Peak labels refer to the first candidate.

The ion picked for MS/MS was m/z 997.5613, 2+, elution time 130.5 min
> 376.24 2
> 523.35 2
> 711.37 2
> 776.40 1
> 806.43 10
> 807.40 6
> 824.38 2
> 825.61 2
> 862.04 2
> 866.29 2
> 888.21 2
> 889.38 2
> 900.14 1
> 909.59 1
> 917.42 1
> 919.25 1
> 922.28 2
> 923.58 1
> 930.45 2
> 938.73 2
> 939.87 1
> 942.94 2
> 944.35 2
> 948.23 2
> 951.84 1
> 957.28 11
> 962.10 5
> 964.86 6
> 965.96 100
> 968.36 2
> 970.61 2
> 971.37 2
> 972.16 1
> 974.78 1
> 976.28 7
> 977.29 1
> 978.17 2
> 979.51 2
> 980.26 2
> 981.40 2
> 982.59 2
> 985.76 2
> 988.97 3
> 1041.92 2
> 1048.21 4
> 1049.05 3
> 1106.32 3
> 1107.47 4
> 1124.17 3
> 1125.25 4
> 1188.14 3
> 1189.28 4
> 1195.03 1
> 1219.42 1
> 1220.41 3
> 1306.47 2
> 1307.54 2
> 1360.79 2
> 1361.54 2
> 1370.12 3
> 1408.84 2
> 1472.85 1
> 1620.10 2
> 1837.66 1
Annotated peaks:
523.35: y(2)
806.43: y(5)
1106.32: y(8)
807.40: y(5) M+1
Candidate: [+229.1629]-ANGM[+15.9949]GVIGQDGLLFK[+229.1629]
P(correct): 90%
Mods: a TMT 6/10/11-plex tag on the N-terminus, oxidation on M4 and a TMT 6/10/11-plex tag on K15
Calculated mass: 1993.1072 Da
Error: +0.4 ppm
Bond coverage: 3 of 14
From protein: Exosome complex component RRP40 (EXOSC3, Q9NQT5)
Protein's organism: Homo sapiens

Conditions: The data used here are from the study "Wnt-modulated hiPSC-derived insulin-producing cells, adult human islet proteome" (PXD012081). The sample is from Homo sapiens. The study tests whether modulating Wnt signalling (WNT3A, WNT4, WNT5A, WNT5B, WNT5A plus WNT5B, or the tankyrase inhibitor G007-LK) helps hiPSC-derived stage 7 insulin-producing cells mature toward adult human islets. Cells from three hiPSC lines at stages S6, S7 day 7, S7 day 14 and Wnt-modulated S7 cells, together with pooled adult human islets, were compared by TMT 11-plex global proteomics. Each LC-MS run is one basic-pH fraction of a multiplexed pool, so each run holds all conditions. The sample: run type: fraction series; material: hiPSC-derived pancreatic endocrine cells and adult pancreatic islets (mixed in TMT pool); extract: basic pH reversed-phase peptide fraction. Digest: trypsin. Instrument: Orbitrap Fusion (fragmentation by CID). Low-resolution MS/MS; allow 0.5 m/z on fragment masses.